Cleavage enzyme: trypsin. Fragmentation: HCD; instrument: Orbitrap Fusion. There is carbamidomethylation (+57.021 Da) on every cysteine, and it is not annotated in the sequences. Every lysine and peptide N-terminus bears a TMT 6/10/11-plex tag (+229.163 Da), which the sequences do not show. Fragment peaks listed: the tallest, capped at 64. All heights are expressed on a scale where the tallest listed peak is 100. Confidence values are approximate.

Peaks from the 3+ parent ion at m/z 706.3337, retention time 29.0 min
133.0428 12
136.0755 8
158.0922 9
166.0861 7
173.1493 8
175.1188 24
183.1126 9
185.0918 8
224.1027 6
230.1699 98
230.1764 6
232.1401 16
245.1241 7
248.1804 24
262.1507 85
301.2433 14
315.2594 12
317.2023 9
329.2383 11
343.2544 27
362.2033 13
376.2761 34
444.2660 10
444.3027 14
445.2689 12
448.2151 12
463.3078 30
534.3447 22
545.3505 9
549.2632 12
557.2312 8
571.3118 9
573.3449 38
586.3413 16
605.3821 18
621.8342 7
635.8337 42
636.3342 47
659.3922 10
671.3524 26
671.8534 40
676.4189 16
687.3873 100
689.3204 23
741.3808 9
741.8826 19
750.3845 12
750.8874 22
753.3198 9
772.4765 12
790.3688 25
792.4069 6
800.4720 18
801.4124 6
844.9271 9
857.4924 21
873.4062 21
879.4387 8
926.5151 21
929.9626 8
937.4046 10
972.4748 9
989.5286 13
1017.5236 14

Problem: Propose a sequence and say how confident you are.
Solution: ITENIGCVM[Oxidation]TGM[Oxidation]TADSR
Estimated confidence: 0.99

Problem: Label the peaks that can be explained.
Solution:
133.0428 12 imm C(cam)
136.0755 8 none
158.0922 9 y1-NH3
166.0861 7 none
173.1493 8 none
175.1188 24 y1
183.1126 9 none
185.0918 8 none
224.1027 6 none
230.1699 98 tag ion
230.1764 6 none
232.1401 16 none
245.1241 7 y2-NH3
248.1804 24 none
262.1507 85 y2
301.2433 14 none
315.2594 12 a1
317.2023 9 none
329.2383 11 none
343.2544 27 b1
362.2033 13 none
376.2761 34 none
444.2660 10 none
444.3027 14 b2
445.2689 12 none
448.2151 12 y4
463.3078 30 none
534.3447 22 none
545.3505 9 a3
549.2632 12 y5
557.2312 8 none
571.3118 9 none
573.3449 38 b3
586.3413 16 none
605.3821 18 none
621.8342 7 none
635.8337 42 none
636.3342 47 none
659.3922 10 a4
671.3524 26 none
671.8534 40 none
676.4189 16 none
687.3873 100 b4
689.3204 23 y7-CH4SO
741.3808 9 none
741.8826 19 none
750.3845 12 none
750.8874 22 none
753.3198 9 y7
772.4765 12 a5
790.3688 25 y8-CH4SO
792.4069 6 none
800.4720 18 b5
801.4124 6 none
844.9271 9 none
857.4924 21 b6
873.4062 21 none
879.4387 8 none
926.5151 21 none
929.9626 8 none
937.4046 10 y9-CH4SO
972.4748 9 none
989.5286 13 a7
1017.5236 14 b7

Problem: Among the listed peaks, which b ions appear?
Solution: b1, b2, b3, b4, b5, b6 and b7.

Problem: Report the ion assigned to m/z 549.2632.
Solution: The peak at m/z 549.2632 is assigned to y5, which represents the last 5 residues (TADSR), charge 1+.